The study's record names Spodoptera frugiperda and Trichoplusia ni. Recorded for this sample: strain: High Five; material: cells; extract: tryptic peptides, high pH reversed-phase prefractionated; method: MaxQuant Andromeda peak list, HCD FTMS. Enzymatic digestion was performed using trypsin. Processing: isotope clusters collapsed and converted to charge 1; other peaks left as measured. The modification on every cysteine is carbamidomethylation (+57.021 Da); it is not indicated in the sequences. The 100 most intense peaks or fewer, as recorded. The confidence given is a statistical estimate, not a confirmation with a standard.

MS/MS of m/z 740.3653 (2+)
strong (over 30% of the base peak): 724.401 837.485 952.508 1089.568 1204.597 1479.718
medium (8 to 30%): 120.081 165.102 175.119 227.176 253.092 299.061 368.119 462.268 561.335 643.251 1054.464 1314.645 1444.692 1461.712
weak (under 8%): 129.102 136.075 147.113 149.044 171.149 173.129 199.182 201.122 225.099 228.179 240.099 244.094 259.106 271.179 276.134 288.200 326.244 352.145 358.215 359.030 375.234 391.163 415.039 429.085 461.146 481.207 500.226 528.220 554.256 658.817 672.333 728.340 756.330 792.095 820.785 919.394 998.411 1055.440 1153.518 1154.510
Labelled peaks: 175.119 y1 +R | 288.200 y2 +I | 375.234 y3 +S | 462.268 y4 +S | 561.335 y5 +V | 724.401 y6 +Y | 837.485 y7 +I | 952.508 y8 +D | 1089.568 y9 +H | 1204.597 y10 +D | 276.134 b2 +FQ | 391.163 b3 +D | 528.220 b4 +H | 643.251 b5 +D | 756.330 b6 +I | 919.394 b7 +Y | 271.179 y2-NH3 | 1314.645 y11-H2O | 259.106 b2-NH3 | 500.226 a4 | 728.340 a6 | 1479.718 prec | 173.129 int. SI-CO | 201.122 int. SI | 225.099 int. DH-CO | 244.094 int. QD | 253.092 int. DH | 368.119 int. DHD | 481.207 int. DHDI | 120.081 imm. F | 136.075 imm. Y
Likeliest peptide: FQDHDIYVSSIR [very high, 99%]
Mods: none
Elemental formula: C66H98N18O21
Calculated mass: 1478.7154 Da
Error: +0.4 ppm
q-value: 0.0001
From protein: Nuclear RNA export factor 1 (LOC113495664, A0A7E5VQ76)
Precursor neutral mass: 1478.716 Da